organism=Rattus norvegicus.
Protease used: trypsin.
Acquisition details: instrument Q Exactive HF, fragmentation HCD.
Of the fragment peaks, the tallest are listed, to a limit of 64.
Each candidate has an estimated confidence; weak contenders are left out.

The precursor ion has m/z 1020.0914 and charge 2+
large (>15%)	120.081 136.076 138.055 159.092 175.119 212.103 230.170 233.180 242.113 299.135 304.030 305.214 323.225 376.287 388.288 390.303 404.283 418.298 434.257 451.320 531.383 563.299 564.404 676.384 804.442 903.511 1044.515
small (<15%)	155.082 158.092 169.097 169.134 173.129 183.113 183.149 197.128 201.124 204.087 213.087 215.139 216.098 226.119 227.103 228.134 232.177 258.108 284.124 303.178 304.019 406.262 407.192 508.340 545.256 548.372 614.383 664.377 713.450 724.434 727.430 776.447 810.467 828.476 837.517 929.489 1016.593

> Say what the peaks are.
tag ion	305.214
a1	406.262
b1	434.257
y1	451.320
b2	563.299
y2	564.404
b3	676.384
y3	724.434
a4	776.447
b4	804.442
y4	837.517
b5	903.511
b6	1016.593

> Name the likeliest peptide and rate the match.
[TMTpro]-EELQVIADLC[Carbamidomethyl]IK[TMTpro] (firm)

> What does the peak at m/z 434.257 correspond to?
The peak at m/z 434.257 is assigned to b1, which represents the first residue (E), charge 1+.